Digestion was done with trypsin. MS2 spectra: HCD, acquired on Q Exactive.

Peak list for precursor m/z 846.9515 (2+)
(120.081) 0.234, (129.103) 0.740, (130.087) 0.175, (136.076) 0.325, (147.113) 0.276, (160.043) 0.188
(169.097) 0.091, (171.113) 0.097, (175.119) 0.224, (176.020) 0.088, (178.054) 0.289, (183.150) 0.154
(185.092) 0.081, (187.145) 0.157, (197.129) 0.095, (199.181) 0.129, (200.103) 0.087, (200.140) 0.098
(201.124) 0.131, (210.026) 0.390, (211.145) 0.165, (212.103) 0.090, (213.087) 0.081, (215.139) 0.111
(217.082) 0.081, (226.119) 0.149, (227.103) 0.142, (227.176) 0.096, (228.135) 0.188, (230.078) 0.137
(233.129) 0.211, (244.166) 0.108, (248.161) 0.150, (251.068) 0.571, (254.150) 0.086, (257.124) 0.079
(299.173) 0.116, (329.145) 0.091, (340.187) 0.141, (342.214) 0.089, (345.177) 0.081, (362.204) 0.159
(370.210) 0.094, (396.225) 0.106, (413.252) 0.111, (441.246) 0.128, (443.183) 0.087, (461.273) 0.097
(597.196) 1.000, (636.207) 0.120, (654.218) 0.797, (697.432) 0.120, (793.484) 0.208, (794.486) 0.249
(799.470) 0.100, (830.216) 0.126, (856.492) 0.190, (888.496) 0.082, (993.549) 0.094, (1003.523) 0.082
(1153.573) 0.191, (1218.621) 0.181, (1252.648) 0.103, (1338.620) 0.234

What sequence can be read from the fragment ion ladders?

The precursor ion at m/z 846.9515 carries charge 2+, so its neutral mass is 1691.888 Da.

Beginning at water plus a proton (19.018), read the y ions from the C-terminus:
y1 147.113: +128.095 = K
y2 248.161: +101.048 = T
y3 362.204: +114.043 = N
y4 461.273: +99.069 = V
y 799.470: +338.197 = an unassigned stretch
y 856.492: +57.022 = G
y 993.549: +137.057 = H
y 1153.573: +160.024 = C(+57.02)
y 1252.648: +99.075 = V
Intact peptide (MH+) less the final y ion: 440.25 = an unassigned stretch

Reading from the N-terminal end, the b series starts at a proton (1.007):
b 228.135: +227.128 = a gap (could be A + R, or L/I + N, or Q + V, in either order)
b 299.173: +71.038 = A
b 370.210: +71.037 = A
b 441.246: +71.036 = A

Result: <227.128>AAAVC[Carbamidomethyl]HG<338.197>VNTK, incomplete where a mass is shown.

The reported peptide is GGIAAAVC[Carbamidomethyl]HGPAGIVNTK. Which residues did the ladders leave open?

- GGI: calculated 227.127, observed 227.128
- PAGI: calculated 338.195, observed 338.197
Its calculated mass is 1691.878 Da, and the precursor gives 1691.888.

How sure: 0.99
Fragment annotation:
147.113  y1
248.161  y2
362.204  y3
461.273  y4
799.470  y8
856.492  y9
993.549  y10
1153.573  y11
1252.648  y12
228.135  b3
299.173  b4
370.210  b5
441.246  b6
129.103  y1-H2O
130.087  y1-NH3
345.177  y3-NH3
200.140  a3
342.214  a5
413.252  a6